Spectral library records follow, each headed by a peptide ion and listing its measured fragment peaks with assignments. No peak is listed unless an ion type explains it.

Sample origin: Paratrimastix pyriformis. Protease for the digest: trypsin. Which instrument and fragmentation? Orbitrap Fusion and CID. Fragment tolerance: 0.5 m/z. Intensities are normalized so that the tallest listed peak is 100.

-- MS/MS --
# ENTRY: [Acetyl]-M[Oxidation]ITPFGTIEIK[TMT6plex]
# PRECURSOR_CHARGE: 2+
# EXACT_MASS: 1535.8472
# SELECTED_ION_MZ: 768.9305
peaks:
picco 303.21 int. 9 = b2
picco 376.24 int. 52 = y1 or a3
picco 386.17 int. 4 = b3-H2O
picco 404.20 int. 42 = b3
picco 489.42 int. 21 = y2
picco 558.41 int. 15 = y8-H2O++
picco 567.28 int. 78 = y8++
picco 617.78 int. 49 = y9++
picco 618.53 int. 39 = y3
picco 648.12 int. 8 = b5
picco 665.41 int. 10 = y10-H2O++
picco 674.46 int. 31 = y10++
picco 731.44 int. 19 = y4
picco 759.87 int. 62 = parent-H2O++
picco 806.41 int. 6 = b7
picco 832.67 int. 6 = y5
picco 889.54 int. 12 = y6
picco 901.52 int. 28 = b8-H2O
picco 919.47 int. 9 = b8
picco 1048.51 int. 6 = b9
picco 1115.81 int. 16 = y8-H2O
picco 1133.83 int. 100 = y8
picco 1161.72 int. 29 = b10
Probability correct: 99%

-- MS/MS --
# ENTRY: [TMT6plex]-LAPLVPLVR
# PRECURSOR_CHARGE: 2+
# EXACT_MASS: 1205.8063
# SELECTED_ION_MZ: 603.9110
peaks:
picco 175.20 int. 5 = y1
picco 257.18 int. 4 = y2-NH3
picco 315.34 int. 14 = a1
picco 343.28 int. 45 = b1
picco 386.32 int. 8 = a2
picco 414.35 int. 58 = b2
picco 415.16 int. 3 = b2 M+1
picco 484.32 int. 12 = y4
picco 594.82 int. 10 = parent-H2O++
picco 624.45 int. 13 = b4
picco 723.51 int. 58 = b5
picco 724.63 int. 2 = b5 M+1
picco 793.62 int. 100 = y7
picco 864.69 int. 57 = y8
picco 933.69 int. 9 = b7
picco 1032.87 int. 15 = b8
Probability correct: 99%

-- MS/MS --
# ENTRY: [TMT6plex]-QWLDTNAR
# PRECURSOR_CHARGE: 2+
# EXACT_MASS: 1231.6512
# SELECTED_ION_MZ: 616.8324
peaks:
picco 229.21 int. 2 = y2-NH3
picco 330.26 int. 5 = a1
picco 358.26 int. 14 = b1
picco 444.29 int. 4 = y4-NH3
picco 461.27 int. 93 = y4
picco 462.24 int. 6 = y4 M+1
picco 516.36 int. 3 = a2
picco 544.29 int. 8 = b2
picco 576.21 int. 5 = y5
picco 608.01 int. 23 = parent-H2O++
picco 657.31 int. 10 = b3
picco 689.30 int. 7 = y6
picco 772.39 int. 100 = b4
picco 773.45 int. 5 = b4 M+1
picco 873.46 int. 4 = b5
picco 875.44 int. 23 = y7
picco 987.46 int. 6 = b6
Probability correct: 99%

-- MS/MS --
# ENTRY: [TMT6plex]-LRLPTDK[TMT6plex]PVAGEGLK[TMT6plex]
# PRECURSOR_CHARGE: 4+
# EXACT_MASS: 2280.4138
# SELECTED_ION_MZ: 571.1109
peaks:
picco 376.34 int. 23 = y1
picco 377.35 int. 5 = y1 M+1
picco 405.83 int. 2 = b5++
picco 428.50 int. 16 = b7+++
picco 463.51 int. 100 = b6++
picco 493.87 int. 13 = b9+++
picco 517.55 int. 24 = b10+++
picco 536.51 int. 12 = b11+++
picco 546.41 int. 22 = y3
picco 547.46 int. 6 = y3 M+1
picco 579.59 int. 11 = b12+++
picco 598.62 int. 18 = b13+++
picco 636.47 int. 11 = b14+++
picco 642.26 int. 10 = b7++
picco 675.42 int. 4 = y4
picco 679.22 int. 71 = y9++
picco 803.57 int. 8 = y6
picco 925.56 int. 2 = b6
picco 999.67 int. 5 = y8
Probability correct: 99%